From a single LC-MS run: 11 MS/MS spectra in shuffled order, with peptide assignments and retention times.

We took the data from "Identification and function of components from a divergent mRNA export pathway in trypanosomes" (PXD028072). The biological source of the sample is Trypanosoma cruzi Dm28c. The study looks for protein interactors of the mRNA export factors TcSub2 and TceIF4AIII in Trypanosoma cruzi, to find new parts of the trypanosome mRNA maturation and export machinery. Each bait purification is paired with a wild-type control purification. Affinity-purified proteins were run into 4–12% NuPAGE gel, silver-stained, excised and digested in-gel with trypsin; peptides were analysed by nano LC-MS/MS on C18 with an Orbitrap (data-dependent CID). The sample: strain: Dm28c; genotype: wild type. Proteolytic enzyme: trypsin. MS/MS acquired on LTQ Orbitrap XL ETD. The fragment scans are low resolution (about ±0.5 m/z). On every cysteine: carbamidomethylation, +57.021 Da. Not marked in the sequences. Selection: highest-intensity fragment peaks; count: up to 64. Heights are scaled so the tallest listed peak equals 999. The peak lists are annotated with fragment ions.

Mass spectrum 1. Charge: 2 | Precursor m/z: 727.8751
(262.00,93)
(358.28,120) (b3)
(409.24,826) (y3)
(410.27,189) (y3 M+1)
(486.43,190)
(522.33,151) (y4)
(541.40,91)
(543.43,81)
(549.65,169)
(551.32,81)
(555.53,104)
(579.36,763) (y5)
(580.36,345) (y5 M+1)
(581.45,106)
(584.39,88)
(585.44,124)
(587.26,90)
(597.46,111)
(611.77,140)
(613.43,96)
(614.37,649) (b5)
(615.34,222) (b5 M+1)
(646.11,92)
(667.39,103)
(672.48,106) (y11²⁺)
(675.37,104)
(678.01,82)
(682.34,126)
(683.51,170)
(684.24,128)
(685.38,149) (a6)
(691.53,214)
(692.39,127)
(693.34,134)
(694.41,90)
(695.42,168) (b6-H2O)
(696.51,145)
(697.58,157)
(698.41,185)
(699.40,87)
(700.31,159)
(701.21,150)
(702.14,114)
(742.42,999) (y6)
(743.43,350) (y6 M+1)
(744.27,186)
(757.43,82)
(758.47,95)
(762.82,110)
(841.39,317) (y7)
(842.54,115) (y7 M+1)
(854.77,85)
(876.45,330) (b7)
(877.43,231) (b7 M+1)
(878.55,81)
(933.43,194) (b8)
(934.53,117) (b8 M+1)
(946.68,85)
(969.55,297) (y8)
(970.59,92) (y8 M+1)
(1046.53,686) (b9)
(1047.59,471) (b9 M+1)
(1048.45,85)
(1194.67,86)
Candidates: {"[Gln->pyro-Glu]-QFVQQVYGIFSR": "99%"}
tR = 77.2 min

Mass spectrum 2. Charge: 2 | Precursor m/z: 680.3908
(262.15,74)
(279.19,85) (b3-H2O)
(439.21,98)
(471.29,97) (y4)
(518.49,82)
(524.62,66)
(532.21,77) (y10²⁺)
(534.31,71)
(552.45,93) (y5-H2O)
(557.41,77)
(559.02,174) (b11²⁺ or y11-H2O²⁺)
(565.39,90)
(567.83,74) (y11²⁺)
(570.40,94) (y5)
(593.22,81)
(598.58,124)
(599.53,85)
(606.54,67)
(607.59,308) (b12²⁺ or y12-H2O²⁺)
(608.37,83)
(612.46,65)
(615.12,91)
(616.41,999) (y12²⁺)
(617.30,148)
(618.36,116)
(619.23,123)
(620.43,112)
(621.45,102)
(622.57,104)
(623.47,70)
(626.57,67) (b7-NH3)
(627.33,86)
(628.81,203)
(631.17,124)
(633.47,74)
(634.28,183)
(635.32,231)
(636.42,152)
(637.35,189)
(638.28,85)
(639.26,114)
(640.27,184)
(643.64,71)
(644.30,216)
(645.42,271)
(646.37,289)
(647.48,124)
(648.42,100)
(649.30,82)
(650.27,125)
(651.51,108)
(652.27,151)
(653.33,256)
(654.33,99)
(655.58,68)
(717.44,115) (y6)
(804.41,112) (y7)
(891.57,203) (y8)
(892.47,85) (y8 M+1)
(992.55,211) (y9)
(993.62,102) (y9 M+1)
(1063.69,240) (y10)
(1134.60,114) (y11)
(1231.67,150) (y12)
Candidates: {"KPAATSSFVARPK": "99%"}
tR = 25.9 min

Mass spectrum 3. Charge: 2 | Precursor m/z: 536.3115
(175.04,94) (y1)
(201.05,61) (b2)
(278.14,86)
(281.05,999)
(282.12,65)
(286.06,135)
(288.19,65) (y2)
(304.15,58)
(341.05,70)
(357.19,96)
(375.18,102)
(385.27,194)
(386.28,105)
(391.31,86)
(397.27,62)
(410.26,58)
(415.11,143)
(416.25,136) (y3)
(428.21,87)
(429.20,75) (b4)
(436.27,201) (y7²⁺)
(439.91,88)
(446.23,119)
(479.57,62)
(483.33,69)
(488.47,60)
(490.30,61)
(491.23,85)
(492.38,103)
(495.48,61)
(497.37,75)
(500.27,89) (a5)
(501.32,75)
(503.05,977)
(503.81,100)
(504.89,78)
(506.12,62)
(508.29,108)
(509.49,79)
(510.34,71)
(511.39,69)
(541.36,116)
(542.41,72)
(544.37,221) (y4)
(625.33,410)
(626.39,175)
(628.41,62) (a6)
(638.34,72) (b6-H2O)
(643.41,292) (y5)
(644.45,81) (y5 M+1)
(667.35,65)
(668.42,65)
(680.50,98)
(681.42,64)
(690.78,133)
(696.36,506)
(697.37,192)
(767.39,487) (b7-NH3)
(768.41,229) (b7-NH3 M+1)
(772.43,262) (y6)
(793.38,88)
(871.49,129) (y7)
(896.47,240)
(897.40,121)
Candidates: {"LSVEVQQLR": "99%"}
tR = 43.1 min

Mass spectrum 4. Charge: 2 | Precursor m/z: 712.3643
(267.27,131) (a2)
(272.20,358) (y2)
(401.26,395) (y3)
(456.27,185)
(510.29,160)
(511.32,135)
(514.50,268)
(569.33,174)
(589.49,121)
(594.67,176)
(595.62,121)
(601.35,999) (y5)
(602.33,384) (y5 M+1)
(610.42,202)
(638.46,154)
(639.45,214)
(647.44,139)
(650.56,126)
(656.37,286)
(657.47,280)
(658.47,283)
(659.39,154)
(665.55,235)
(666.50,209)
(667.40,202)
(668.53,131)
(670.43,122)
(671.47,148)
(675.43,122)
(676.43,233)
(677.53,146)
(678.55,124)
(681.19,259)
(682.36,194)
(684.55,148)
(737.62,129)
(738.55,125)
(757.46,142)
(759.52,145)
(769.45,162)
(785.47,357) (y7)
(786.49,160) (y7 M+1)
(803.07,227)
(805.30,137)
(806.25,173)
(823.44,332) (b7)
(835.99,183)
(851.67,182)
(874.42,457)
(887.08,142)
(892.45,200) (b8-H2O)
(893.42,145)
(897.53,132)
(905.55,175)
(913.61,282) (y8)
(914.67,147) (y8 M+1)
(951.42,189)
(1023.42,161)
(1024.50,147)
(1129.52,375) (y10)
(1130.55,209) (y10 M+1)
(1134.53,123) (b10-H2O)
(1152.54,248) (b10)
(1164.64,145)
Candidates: {"FFSEQALSLEPR": "99%"}
tR = 55.0 min

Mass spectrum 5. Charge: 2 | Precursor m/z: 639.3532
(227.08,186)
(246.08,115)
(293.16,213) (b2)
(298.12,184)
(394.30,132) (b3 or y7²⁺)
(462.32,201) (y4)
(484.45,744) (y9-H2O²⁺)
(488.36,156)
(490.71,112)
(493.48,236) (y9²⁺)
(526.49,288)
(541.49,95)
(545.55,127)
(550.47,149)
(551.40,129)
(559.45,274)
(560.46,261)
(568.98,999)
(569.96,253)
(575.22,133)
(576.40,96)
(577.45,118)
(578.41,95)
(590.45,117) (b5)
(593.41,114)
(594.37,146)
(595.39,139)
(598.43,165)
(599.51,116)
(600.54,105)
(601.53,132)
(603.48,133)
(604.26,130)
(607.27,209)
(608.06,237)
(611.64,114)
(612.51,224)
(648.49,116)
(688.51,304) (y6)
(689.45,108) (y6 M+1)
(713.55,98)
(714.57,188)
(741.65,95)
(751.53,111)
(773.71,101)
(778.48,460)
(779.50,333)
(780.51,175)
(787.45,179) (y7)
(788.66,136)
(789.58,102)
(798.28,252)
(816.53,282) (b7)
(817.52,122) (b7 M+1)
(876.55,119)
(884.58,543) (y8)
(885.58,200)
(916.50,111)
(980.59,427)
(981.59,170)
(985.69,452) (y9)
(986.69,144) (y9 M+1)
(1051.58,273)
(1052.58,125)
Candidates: {"YETPVLLSEVK": "99%"}
tR = 52.6 min

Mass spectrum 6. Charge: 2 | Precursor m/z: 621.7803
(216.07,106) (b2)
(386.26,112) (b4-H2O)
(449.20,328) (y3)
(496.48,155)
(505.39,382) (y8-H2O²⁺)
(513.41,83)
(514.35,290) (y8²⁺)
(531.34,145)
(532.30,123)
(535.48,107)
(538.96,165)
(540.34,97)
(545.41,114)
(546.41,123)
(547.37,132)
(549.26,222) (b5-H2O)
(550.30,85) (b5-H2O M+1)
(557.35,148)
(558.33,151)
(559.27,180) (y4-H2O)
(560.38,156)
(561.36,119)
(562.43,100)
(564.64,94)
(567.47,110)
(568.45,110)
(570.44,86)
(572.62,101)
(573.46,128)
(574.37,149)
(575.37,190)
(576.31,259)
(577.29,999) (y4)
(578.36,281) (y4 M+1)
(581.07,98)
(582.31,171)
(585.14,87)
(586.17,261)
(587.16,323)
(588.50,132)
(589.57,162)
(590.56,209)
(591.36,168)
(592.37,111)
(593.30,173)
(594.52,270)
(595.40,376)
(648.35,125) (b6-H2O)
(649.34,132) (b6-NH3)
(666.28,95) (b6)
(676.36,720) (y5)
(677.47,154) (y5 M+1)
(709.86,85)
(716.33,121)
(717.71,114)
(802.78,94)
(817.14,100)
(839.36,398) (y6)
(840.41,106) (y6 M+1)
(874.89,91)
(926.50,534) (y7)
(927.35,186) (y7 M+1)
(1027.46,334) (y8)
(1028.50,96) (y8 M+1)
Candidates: {"NTTSYVQNCR": "99%"}
tR = 26.8 min

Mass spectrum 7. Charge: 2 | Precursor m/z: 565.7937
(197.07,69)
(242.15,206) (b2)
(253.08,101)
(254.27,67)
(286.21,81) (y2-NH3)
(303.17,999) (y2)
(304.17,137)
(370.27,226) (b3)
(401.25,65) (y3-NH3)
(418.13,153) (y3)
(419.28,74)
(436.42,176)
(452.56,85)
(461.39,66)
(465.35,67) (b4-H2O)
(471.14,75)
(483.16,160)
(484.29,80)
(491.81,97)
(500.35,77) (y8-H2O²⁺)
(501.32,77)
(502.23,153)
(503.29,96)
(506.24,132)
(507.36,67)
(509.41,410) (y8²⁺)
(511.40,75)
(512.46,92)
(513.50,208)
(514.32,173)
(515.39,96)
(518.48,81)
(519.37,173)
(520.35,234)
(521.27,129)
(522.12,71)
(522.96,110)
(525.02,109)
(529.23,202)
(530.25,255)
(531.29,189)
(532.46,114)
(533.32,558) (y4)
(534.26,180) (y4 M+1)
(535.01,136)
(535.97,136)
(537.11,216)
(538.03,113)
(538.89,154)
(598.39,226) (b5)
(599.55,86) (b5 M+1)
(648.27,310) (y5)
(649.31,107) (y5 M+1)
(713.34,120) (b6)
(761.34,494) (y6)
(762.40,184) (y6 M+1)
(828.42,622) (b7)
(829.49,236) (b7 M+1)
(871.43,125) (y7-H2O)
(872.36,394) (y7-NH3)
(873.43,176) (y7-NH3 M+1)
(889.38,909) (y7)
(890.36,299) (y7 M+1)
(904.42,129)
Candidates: {"LKQLDDDQR": "99%"}
tR = 24.3 min

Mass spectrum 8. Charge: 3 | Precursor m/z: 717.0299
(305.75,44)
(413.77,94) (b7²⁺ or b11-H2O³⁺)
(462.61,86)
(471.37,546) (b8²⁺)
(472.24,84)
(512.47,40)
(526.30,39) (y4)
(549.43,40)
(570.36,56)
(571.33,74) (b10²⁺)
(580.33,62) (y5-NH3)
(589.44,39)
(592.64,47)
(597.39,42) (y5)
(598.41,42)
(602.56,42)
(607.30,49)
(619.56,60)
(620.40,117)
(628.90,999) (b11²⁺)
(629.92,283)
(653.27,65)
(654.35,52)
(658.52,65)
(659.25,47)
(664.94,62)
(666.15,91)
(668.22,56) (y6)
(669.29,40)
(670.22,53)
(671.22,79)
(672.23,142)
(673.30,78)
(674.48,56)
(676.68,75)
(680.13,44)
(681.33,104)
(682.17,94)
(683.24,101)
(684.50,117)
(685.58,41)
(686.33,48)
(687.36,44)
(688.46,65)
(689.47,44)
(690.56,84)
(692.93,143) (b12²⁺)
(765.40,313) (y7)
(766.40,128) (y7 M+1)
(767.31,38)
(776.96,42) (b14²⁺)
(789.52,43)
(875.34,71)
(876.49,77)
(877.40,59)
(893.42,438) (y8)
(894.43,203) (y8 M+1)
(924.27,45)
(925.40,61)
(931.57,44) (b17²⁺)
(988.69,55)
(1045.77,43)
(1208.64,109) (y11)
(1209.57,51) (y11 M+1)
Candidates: {"RARPESEDVTDQPAATHIR": "99%"}
tR = 28.6 min

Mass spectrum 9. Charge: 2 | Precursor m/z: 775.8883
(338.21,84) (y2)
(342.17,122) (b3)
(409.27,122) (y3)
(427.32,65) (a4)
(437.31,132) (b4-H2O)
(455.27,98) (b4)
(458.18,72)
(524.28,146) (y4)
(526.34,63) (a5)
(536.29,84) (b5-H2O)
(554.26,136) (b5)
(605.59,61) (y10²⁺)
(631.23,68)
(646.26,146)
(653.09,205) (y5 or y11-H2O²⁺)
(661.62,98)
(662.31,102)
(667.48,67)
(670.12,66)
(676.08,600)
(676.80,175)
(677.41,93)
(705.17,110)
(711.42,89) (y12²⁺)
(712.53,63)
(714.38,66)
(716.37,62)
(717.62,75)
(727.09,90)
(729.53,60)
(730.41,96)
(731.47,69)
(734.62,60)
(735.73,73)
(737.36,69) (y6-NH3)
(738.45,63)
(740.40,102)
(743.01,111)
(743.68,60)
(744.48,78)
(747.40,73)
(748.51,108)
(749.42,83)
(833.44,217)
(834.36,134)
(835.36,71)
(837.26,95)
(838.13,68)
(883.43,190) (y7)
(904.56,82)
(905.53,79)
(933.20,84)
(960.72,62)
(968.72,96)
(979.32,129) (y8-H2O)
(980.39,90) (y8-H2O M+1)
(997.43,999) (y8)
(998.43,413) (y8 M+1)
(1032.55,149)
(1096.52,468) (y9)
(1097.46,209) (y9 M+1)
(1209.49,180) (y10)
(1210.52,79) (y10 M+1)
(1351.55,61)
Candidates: {"EVLLVNETEDAYR": "99%"}
tR = 49.9 min

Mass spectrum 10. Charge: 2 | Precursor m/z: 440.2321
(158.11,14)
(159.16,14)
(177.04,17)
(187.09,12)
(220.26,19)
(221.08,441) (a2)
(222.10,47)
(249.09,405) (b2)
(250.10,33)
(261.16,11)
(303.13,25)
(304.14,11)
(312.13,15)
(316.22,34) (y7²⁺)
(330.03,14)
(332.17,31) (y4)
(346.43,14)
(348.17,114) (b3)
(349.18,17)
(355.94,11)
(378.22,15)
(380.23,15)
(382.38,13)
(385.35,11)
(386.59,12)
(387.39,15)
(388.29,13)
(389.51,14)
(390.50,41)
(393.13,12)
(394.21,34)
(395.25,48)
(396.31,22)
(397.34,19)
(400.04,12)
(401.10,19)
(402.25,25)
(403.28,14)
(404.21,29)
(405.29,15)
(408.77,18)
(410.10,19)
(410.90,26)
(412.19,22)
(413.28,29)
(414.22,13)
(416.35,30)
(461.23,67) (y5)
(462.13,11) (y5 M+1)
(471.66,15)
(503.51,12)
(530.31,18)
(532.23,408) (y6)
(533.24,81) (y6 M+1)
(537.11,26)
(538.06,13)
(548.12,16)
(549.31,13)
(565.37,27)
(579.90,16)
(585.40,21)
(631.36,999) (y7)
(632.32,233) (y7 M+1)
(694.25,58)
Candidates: {"TFVAEAGGK": "99%"}
tR = 30.2 min

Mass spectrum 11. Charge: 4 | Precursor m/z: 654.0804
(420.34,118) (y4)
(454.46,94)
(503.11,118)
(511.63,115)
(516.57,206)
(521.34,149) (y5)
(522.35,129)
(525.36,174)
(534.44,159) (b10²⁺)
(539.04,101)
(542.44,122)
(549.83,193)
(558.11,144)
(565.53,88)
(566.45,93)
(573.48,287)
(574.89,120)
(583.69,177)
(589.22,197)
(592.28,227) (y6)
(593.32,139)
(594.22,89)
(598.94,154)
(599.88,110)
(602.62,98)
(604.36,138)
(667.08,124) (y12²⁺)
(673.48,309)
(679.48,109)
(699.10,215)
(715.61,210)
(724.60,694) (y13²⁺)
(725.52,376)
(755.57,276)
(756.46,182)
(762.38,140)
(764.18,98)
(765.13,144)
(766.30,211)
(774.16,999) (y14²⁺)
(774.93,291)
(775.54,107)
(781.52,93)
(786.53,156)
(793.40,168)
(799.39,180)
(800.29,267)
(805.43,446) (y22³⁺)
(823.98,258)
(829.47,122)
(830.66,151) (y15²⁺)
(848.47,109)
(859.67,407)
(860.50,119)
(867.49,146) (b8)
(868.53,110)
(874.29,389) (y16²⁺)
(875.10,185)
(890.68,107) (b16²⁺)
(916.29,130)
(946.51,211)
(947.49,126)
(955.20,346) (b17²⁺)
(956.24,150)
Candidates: {"AEQTNHSVSIVDEKLQEIATDTGK": "99%"}
tR = 49.7 min